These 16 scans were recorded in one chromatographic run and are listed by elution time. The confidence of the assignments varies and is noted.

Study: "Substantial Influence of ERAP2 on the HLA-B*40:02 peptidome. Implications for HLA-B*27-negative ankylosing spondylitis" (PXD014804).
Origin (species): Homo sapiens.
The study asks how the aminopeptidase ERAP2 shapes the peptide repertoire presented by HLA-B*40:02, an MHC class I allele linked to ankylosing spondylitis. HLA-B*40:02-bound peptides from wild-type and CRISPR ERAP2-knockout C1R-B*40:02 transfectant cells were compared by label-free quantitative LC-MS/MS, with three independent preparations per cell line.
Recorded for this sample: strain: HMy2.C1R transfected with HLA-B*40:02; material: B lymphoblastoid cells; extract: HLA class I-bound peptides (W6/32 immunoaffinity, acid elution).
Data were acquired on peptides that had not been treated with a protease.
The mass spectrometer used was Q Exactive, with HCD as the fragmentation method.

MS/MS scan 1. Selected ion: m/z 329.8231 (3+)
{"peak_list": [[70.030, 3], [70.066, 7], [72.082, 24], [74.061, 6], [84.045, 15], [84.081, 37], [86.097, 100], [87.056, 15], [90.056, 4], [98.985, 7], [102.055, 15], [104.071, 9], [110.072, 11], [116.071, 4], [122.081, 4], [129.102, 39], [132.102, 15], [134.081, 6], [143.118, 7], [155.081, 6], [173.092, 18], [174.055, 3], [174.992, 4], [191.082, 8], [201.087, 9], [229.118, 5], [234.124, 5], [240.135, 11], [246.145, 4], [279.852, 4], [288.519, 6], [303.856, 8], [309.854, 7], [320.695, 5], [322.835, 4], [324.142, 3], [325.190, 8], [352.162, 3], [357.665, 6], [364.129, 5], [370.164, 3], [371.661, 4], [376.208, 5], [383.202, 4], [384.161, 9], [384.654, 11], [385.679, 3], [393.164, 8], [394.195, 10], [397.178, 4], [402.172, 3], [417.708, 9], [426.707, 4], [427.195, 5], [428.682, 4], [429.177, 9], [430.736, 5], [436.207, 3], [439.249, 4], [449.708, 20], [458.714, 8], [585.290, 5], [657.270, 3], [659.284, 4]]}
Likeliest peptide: AEKEM(ox)HNL (firm, 99%)
Mods: oxidation on M5; Elemental formula: C40H66N12O15S; Intensity explained: 50%
Ions assigned:
m/z 84.045: immonium E-18
m/z 84.081: immonium K-17
m/z 86.097: immonium L/I
m/z 87.056: immonium N
m/z 102.055: immonium E
m/z 110.072: immonium H
m/z 132.102: y1
m/z 173.092: a2
m/z 201.087: b2
m/z 229.118: y2-17
m/z 246.145: y2
m/z 324.142: precursor-17^3
m/z 371.661: b6^2
m/z 383.202: y3
m/z 385.679: y6-17^2
m/z 394.195: y6^2
m/z 428.682: b7^2
m/z 449.708: y7-18^2
m/z 458.714: y7^2
m/z 659.284: y5

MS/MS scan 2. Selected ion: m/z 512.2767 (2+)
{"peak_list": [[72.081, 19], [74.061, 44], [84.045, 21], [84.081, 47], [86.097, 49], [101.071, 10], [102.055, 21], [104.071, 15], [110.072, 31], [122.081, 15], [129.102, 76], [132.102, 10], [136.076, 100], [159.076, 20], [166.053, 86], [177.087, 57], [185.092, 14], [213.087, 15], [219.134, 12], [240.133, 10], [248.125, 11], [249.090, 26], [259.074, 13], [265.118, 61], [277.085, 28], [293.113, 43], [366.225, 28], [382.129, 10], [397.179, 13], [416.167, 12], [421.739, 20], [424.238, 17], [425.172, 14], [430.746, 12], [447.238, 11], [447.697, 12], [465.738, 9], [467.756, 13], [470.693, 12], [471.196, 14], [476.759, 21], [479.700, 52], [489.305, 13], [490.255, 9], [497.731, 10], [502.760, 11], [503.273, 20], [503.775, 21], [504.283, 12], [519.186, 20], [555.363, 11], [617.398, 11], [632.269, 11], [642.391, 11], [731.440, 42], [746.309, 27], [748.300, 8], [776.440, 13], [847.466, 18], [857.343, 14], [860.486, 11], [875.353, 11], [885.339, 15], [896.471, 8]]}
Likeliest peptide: YENKKIASA (firm, 99%)
Mods: none; Elemental formula: C45H74N12O15; Intensity explained: 46%
Ions assigned:
m/z 84.045: immonium E-18
m/z 84.081: immonium K-17
m/z 86.097: immonium L/I
m/z 102.055: immonium E
m/z 136.076: immonium Y
m/z 159.076: y2-18
m/z 177.087: y2
m/z 248.125: y3
m/z 265.118: a2
m/z 293.113: b2
m/z 366.225: y7^2
m/z 421.739: y8-18^2
m/z 424.238: b7^2
m/z 430.746: y8^2
m/z 467.756: b8^2
m/z 489.305: y5
m/z 503.273: precursor-18^2
m/z 503.775: precursor-18^2 13C
m/z 617.398: y6
m/z 731.440: y7
m/z 776.440: b6
m/z 847.466: b7
m/z 860.486: y8

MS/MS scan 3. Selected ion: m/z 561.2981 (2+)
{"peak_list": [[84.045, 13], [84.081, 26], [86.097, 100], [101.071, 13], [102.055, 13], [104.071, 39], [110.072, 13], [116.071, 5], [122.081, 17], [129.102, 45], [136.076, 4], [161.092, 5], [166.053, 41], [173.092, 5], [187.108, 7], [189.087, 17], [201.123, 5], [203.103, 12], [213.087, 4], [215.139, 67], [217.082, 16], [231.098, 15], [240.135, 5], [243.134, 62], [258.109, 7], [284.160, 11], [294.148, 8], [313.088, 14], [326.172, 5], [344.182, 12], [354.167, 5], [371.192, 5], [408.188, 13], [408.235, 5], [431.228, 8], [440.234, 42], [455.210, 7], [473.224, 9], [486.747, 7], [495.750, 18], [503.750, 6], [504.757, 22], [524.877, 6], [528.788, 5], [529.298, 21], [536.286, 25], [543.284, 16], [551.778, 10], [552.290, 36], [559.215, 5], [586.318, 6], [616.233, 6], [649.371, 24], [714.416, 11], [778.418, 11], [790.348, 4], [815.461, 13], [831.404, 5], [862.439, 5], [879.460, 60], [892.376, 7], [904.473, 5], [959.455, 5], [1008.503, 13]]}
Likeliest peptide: IETEIKNKM(ox) (firm, 99%)
Mods: oxidation on M9; Elemental formula: C47H84N12O17S; Intensity explained: 68%
Ions assigned:
m/z 84.045: immonium E-18
m/z 84.081: immonium K-17
m/z 86.097: immonium L/I
m/z 102.055: immonium E
m/z 166.053: y1
m/z 203.103: internal ET-28
m/z 213.087: internal ET-18
m/z 215.139: a2
m/z 231.098: internal ET
m/z 243.134: b2
m/z 294.148: y2
m/z 326.172: b3-18
m/z 344.182: b3
m/z 408.188: y3
m/z 408.235: y7-64^2
m/z 431.228: y7-18^2
m/z 440.234: y7^2
m/z 455.210: b4-18
m/z 473.224: b4
m/z 495.750: y8-18^2
m/z 504.757: y8^2
m/z 529.298: precursor-64^2
m/z 536.286: y4
m/z 552.290: precursor-18^2
m/z 649.371: y5
m/z 714.416: y6-64
m/z 778.418: y6
m/z 815.461: y7-64
m/z 862.439: y7-17
m/z 879.460: y7
m/z 1008.503: y8

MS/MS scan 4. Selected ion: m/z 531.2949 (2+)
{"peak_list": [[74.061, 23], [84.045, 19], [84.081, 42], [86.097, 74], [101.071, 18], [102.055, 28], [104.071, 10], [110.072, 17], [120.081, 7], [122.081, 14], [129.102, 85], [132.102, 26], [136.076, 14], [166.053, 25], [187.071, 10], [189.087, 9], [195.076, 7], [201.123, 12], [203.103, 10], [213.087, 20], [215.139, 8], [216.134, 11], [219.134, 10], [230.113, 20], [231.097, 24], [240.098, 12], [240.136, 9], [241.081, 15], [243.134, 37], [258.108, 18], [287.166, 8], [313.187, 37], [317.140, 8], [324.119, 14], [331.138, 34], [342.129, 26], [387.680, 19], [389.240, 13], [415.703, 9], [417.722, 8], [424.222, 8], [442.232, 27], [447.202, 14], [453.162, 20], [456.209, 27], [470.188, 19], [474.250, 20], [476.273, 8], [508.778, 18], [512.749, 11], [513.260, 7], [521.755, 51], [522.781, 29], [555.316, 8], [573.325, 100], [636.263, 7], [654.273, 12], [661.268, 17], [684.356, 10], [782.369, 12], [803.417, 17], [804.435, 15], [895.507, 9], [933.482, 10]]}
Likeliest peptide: KEDLKQTSL (good, 85%)
Mods: none; Elemental formula: C45H80N12O17; Intensity explained: 25%
Ions assigned:
m/z 74.061: immonium T
m/z 84.045: immonium E-18
m/z 84.081: immonium K-17
m/z 86.097: immonium L/I
m/z 101.071: immonium Q
m/z 102.055: immonium E
m/z 132.102: y1
m/z 201.123: y2-18
m/z 219.134: y2
m/z 240.136: b2-18
m/z 522.781: precursor-17^2
m/z 804.435: y7
m/z 933.482: y8
Probable co-eluting peptide: QETEPSKEL (2+), giving b2 258.108, y3 389.240, y4 476.273, y5 573.325, y7 803.417

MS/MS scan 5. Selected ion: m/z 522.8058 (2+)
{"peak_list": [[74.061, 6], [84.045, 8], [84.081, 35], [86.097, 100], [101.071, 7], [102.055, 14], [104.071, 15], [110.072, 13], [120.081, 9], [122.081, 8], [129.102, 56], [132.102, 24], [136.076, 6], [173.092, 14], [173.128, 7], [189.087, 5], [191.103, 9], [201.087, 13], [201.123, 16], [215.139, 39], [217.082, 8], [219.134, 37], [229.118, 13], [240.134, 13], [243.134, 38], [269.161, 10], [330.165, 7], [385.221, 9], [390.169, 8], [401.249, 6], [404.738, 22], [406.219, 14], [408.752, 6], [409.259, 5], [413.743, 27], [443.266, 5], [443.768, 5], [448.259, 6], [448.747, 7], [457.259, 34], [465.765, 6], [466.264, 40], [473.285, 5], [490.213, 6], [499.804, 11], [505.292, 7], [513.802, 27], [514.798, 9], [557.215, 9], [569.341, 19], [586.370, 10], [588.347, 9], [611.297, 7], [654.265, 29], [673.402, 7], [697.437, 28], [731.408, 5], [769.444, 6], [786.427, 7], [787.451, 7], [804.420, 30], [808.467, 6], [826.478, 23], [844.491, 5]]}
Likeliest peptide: VERIAKESL (firm, 99%)
Mods: none; Elemental formula: C45H81N13O15; Intensity explained: 48%
Ions assigned:
m/z 84.045: immonium E-18
m/z 84.081: immonium K-17
m/z 86.097: immonium L/I
m/z 102.055: immonium E
m/z 132.102: y1
m/z 189.087: internal ES-28
m/z 201.123: a2
m/z 217.082: internal ES
m/z 219.134: y2
m/z 229.118: b2
m/z 330.165: y3-18
m/z 385.221: b3
m/z 404.738: b7-18^2
m/z 408.752: y7^2
m/z 413.743: b7^2
m/z 448.259: b8-18^2
m/z 448.747: b8-17^2
m/z 457.259: b8^2
m/z 513.802: precursor-18^2
m/z 569.341: b5
m/z 697.437: b6
m/z 808.467: b7-18
m/z 826.478: b7

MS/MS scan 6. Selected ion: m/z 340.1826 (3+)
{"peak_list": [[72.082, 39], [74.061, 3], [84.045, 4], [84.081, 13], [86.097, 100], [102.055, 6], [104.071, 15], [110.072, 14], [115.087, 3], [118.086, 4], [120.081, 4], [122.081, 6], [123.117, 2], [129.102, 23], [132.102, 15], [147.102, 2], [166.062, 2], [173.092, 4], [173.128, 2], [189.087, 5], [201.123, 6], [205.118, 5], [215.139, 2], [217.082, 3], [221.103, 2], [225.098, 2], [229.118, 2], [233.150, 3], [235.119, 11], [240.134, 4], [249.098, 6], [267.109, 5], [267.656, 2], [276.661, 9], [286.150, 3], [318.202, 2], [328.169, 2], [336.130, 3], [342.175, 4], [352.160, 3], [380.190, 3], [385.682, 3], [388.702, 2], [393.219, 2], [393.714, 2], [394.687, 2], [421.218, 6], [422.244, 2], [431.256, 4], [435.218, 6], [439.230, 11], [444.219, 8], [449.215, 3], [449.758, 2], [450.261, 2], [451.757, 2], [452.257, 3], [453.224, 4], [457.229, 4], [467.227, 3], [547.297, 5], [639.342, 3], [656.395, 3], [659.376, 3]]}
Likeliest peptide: LEHSLPHSV (firm, 99%)
Mods: none; Elemental formula: C45H71N13O14; Intensity explained: 61%
Ions assigned:
m/z 72.082: immonium V
m/z 84.045: immonium E-18
m/z 86.097: immonium L/I
m/z 102.055: immonium E
m/z 110.072: immonium H
m/z 118.086: y1
m/z 173.128: internal SL-28
m/z 201.123: internal SL
m/z 205.118: y2
m/z 215.139: a2
m/z 225.098: internal HS
m/z 235.119: internal PH
m/z 249.098: internal EH-18
m/z 267.109: internal EH
m/z 267.656: y5-18^2
m/z 276.661: y5^2
m/z 342.175: y3
m/z 380.190: b3
m/z 388.702: y7^2
m/z 421.218: y4-18
m/z 439.230: y4
m/z 444.219: y8-18^2
m/z 449.215: b4-18
m/z 453.224: y8^2
m/z 467.227: b4
m/z 639.342: y6

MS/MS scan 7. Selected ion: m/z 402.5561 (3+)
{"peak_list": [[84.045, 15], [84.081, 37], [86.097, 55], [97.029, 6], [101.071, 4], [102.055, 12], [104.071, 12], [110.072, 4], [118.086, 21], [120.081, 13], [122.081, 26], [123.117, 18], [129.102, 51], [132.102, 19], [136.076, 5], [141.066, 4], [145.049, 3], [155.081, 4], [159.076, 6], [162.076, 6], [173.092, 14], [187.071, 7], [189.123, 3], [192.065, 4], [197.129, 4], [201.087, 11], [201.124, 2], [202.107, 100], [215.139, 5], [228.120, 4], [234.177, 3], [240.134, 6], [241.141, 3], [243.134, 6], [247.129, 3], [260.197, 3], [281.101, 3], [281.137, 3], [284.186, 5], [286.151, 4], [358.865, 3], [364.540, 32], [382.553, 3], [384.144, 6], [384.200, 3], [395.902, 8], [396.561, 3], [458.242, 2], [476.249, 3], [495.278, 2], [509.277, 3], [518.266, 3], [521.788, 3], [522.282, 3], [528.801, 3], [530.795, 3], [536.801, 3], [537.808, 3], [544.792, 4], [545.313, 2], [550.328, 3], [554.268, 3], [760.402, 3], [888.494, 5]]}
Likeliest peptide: AEKFKVQGEAV (good, 90%)
Mods: none; Elemental formula: C54H88N14O17; Intensity explained: 24%
Ions assigned:
m/z 84.045: immonium E-18
m/z 84.081: immonium K-17
m/z 101.071: immonium Q
m/z 102.055: immonium E
m/z 118.086: y1
m/z 120.081: immonium F
m/z 173.092: a2
m/z 189.123: y2
m/z 201.087: b2
m/z 458.242: b4-18
m/z 476.249: b4
m/z 509.277: b9^2
m/z 544.792: b10^2
m/z 888.494: b8

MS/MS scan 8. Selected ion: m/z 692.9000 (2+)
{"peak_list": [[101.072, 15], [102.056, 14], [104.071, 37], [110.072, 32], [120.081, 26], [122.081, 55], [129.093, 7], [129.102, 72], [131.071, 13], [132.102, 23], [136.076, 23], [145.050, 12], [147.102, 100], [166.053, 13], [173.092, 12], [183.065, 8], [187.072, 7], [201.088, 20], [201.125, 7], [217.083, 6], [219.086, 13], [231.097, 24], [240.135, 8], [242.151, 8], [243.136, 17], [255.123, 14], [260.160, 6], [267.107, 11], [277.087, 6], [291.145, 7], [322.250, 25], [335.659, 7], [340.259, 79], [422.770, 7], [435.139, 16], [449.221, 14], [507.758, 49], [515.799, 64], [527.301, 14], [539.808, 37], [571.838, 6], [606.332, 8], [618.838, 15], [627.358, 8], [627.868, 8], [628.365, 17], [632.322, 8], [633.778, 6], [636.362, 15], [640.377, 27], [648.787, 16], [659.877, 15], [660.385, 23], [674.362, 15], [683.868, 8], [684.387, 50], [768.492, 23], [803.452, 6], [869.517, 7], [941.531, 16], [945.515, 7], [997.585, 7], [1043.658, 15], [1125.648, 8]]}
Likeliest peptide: RELQLKTQQQL (good, 90%)
Mods: none; Elemental formula: C59H105N19O19; Intensity explained: 18%
Ions assigned:
m/z 101.072: immonium Q
m/z 102.056: immonium E
m/z 132.102: y1
m/z 242.151: y2-18
m/z 243.136: y2-17
m/z 260.160: y2
m/z 527.301: b4
m/z 606.332: y10-17^2
m/z 618.838: b10-17^2
m/z 627.358: b10^2
m/z 640.377: b5
m/z 684.387: precursor-17^2
m/z 869.517: b7
m/z 997.585: b8
m/z 1125.648: b9

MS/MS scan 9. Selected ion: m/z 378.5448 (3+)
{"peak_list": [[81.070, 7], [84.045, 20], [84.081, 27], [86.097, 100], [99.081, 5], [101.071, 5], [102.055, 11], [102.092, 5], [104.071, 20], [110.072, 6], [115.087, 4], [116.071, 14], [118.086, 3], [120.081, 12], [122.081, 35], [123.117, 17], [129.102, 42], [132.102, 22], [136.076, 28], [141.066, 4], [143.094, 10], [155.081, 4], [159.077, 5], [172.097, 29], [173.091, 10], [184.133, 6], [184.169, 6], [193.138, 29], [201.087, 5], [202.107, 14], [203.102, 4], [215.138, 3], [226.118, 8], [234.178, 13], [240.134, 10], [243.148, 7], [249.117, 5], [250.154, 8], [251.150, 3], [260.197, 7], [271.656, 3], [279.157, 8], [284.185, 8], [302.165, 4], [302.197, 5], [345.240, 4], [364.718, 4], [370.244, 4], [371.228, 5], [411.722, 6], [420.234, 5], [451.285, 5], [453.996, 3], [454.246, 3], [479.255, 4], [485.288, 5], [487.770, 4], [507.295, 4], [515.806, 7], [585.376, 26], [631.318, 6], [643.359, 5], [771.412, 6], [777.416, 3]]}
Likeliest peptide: KDKELPQYL (fair, 80%)
Ions assigned:
m/z 84.045: immonium E-18
m/z 84.081: immonium K-17
m/z 86.097: immonium L/I
m/z 101.071: immonium Q
m/z 102.055: immonium E
m/z 132.102: y1
m/z 136.076: immonium Y
m/z 226.118: b2-18
m/z 371.228: internal KEL
m/z 411.722: b7-17^2
m/z 420.234: b7^2

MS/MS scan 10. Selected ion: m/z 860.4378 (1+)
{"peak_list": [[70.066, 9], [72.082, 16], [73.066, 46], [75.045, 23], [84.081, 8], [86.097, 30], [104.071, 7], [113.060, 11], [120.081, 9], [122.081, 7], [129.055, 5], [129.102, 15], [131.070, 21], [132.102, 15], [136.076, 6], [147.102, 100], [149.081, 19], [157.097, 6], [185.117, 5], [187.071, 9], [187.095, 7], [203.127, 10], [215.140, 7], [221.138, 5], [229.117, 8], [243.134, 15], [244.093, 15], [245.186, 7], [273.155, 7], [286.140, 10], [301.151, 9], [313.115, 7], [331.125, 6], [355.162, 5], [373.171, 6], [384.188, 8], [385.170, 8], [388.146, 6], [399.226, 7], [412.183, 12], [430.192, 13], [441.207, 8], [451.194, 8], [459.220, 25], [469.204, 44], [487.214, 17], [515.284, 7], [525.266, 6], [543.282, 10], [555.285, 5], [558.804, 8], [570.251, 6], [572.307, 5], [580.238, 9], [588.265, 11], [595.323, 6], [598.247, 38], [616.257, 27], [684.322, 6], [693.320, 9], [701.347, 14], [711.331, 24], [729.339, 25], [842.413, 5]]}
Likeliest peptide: GEGSGVEIL (good, 95%)
Mods: none; Elemental formula: C36H61N9O15; Intensity explained: 43%
Ions assigned:
m/z 72.082: immonium V
m/z 86.097: immonium L/I
m/z 132.102: y1
m/z 187.071: b2
m/z 244.093: b3
m/z 245.186: y2
m/z 286.140: internal GVE
m/z 301.151: internal GSGV
m/z 313.115: b4-18
m/z 331.125: b4
m/z 373.171: internal SGVE
m/z 388.146: b5
m/z 399.226: internal GVEI
m/z 459.220: a6
m/z 469.204: b6-18
m/z 487.214: b6
m/z 588.265: a7
m/z 598.247: b7-18
m/z 616.257: b7
m/z 701.347: a8
m/z 711.331: b8-18
m/z 729.339: b8

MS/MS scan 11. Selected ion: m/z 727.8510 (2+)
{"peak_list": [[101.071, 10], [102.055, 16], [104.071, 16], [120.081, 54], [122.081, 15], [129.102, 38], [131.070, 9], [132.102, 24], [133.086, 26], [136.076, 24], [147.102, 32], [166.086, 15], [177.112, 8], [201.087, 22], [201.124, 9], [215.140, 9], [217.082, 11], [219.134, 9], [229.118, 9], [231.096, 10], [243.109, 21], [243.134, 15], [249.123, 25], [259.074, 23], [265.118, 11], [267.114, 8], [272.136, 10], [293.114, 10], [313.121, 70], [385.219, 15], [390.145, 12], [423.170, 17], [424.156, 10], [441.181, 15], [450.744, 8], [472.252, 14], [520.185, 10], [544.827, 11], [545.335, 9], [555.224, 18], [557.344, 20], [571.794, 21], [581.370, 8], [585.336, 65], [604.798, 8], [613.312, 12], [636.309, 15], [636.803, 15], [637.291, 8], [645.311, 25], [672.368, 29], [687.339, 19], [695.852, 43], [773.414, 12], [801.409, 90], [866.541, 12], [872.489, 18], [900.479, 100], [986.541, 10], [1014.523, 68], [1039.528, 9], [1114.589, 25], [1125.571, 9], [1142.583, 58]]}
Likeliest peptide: RDISISEVNQM(ox)F (firm, 99%)
Mods: oxidation on M11; Elemental formula: C61H99N17O22S; Intensity explained: 69%
Ions assigned:
m/z 101.071: immonium Q
m/z 102.055: immonium E
m/z 120.081: immonium F
m/z 166.086: y1
m/z 201.124: internal IS
m/z 217.082: internal SE
m/z 229.118: internal DI
m/z 243.109: internal NQ
m/z 249.123: y2-64
m/z 272.136: b2
m/z 313.121: y2
m/z 385.219: b3
m/z 390.145: internal NQM(ox)
m/z 423.170: y3-18
m/z 424.156: y3-17
m/z 441.181: y3
m/z 450.744: b8^2
m/z 472.252: b4
m/z 555.224: y4
m/z 557.344: a5
m/z 571.794: b10^2
m/z 585.336: b5
m/z 636.309: b11-18^2
m/z 636.803: b11-17^2
m/z 645.311: b11^2
m/z 672.368: b6
m/z 695.852: precursor-64^2
m/z 773.414: a7
m/z 801.409: b7
m/z 872.489: a8
m/z 900.479: b8
m/z 1014.523: b9
m/z 1114.589: a10
m/z 1142.583: b10

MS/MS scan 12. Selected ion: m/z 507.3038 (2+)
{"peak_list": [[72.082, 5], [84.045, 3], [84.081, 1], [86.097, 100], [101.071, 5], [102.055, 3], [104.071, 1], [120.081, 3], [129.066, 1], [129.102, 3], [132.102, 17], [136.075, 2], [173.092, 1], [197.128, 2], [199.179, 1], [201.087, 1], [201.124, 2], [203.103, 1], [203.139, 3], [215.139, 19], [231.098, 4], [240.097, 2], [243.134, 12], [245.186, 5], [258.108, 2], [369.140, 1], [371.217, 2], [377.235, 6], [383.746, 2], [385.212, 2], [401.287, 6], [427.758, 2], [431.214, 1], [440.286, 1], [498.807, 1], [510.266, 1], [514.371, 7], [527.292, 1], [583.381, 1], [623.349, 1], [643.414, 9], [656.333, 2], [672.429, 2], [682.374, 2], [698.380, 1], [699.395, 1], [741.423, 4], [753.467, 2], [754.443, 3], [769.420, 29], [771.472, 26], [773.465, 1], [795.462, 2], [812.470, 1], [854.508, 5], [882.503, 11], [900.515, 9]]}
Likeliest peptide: IEQEIRIL (fair, 75%); else LEQERILL (speculative, 15%)
The evidence is split between these peptides.
Ions assigned (top candidate):
m/z 84.045: immonium E-18
m/z 86.097: immonium L/I
m/z 101.071: immonium Q
m/z 102.055: immonium E
m/z 132.102: y1
m/z 215.139: a2
m/z 240.097: internal EQ-18
m/z 243.134: b2
m/z 245.186: y2
m/z 258.108: internal EQ
m/z 377.235: y6-18^2
m/z 385.212: b6^2
m/z 401.287: y3
m/z 514.371: y4
m/z 527.292: internal QEIR
m/z 643.414: y5
m/z 741.423: a6
m/z 753.467: y6-18
m/z 754.443: y6-17
m/z 769.420: b6
m/z 771.472: y6
m/z 854.508: a7
m/z 882.503: b7
m/z 900.515: y7

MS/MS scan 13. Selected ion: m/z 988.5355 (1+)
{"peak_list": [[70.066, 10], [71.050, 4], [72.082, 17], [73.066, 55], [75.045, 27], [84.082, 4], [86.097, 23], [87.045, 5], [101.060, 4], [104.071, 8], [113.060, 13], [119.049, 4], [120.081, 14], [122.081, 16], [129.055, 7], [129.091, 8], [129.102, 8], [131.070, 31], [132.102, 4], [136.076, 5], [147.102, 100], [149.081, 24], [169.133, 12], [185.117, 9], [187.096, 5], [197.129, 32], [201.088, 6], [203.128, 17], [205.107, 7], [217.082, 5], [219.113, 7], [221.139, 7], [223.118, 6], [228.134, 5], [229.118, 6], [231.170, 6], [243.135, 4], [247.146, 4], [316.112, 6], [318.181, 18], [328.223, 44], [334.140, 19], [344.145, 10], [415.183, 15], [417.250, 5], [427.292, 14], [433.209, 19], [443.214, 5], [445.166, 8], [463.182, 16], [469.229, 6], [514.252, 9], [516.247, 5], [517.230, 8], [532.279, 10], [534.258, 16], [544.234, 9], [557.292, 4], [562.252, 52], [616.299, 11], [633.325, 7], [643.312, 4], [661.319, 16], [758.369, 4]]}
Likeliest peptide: VEDAFVPVI (firm, 99%)
Mods: none; Elemental formula: C47H73N9O14; Intensity explained: 39%
Ions assigned:
m/z 70.066: immonium P
m/z 72.082: immonium V
m/z 86.097: immonium L/I
m/z 120.081: immonium F
m/z 132.102: y1
m/z 229.118: b2
m/z 231.170: y2
m/z 316.112: internal EDA
m/z 318.181: internal AFV
m/z 328.223: y3
m/z 334.140: internal DAF
m/z 344.145: b3
m/z 415.183: b4
m/z 427.292: y4
m/z 433.209: internal DAFV
m/z 463.182: internal EDAF
m/z 534.258: a5
m/z 562.252: b5
m/z 633.325: a6
m/z 643.312: b6-18
m/z 661.319: b6
m/z 758.369: b7

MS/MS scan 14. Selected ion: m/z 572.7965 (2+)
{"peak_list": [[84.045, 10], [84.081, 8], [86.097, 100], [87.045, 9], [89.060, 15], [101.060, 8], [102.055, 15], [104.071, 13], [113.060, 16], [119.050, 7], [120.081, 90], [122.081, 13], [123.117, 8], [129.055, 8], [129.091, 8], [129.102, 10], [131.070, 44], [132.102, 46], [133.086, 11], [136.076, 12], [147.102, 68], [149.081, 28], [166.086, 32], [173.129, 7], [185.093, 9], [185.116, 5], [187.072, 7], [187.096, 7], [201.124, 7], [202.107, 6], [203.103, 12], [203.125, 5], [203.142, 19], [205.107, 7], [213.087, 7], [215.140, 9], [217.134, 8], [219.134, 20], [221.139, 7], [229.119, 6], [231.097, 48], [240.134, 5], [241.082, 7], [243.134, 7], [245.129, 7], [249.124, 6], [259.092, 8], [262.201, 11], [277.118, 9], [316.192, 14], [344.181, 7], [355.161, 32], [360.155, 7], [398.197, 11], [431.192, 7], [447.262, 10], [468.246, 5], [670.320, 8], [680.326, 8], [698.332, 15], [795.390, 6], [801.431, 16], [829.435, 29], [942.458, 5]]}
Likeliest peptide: TELPAADPFAL (firm, 99%)
Mods: none; Elemental formula: C53H81N11O17; Intensity explained: 45%
Ions assigned:
m/z 84.045: immonium E-18
m/z 86.097: immonium L/I
m/z 102.055: immonium E
m/z 120.081: immonium F
m/z 132.102: y1
m/z 203.103: a2
m/z 203.142: y2
m/z 213.087: b2-18
m/z 231.097: b2
m/z 240.134: internal PAA
m/z 316.192: a3
m/z 344.181: b3
m/z 355.161: internal PAAD
m/z 360.155: internal DPF
m/z 431.192: internal ADPF
m/z 447.262: y4
m/z 680.326: b7-18
m/z 698.332: b7
m/z 795.390: b8
m/z 942.458: b9

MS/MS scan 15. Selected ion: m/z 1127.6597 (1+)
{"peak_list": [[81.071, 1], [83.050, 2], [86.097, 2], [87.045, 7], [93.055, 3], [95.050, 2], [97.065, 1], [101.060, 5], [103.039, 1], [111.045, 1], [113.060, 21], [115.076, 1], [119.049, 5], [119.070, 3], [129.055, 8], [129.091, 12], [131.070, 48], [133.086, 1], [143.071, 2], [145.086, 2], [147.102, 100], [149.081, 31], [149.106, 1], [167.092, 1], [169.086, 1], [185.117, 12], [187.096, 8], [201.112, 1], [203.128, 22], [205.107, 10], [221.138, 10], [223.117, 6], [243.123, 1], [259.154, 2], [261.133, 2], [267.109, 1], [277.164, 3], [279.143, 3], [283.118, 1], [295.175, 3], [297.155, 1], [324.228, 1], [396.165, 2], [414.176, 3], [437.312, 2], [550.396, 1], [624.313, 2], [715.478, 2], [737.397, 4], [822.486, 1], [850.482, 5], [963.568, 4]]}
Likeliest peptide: HEFPLILIF-(amid) (good, 90%)
Mods: amidation on the C-terminus; Elemental formula: C58H86N12O11; Intensity explained: 6%
Ions assigned:
m/z 86.097: immonium L/I
m/z 267.109: b2
m/z 414.176: b3
m/z 624.313: b5
m/z 737.397: b6
m/z 822.486: a7
m/z 850.482: b7
m/z 963.568: b8

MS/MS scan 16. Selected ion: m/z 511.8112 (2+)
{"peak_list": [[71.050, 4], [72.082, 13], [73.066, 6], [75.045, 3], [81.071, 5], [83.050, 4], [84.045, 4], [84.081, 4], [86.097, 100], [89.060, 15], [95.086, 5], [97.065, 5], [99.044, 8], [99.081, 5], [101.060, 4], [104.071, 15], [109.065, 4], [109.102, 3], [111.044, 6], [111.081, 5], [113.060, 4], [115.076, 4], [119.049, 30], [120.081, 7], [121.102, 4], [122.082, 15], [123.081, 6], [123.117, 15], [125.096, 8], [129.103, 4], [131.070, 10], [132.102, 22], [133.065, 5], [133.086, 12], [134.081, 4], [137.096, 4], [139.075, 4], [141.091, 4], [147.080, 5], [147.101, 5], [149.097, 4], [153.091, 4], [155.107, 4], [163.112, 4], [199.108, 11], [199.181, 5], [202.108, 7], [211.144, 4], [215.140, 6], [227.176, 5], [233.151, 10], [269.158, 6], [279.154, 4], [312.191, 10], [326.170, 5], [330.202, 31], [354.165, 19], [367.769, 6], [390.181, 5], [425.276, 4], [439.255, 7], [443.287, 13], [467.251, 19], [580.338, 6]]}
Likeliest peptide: (pyro)-QEILILPTI (firm, 99%)
Mods: cyclisation to pyroglutamate on the N-terminus; Elemental formula: C49H83N9O14; Intensity explained: 48%
Ions assigned:
m/z 84.045: a1
m/z 86.097: immonium L/I
m/z 132.102: y1
m/z 199.108: internal PT
m/z 199.181: internal IL-28
m/z 211.144: internal LP
m/z 215.140: y2-18
m/z 227.176: internal IL
m/z 233.151: y2
m/z 312.191: y3-18
m/z 326.170: a3
m/z 330.202: y3
m/z 354.165: b3
m/z 425.276: y4-18
m/z 439.255: a4
m/z 443.287: y4
m/z 467.251: b4
m/z 580.338: b5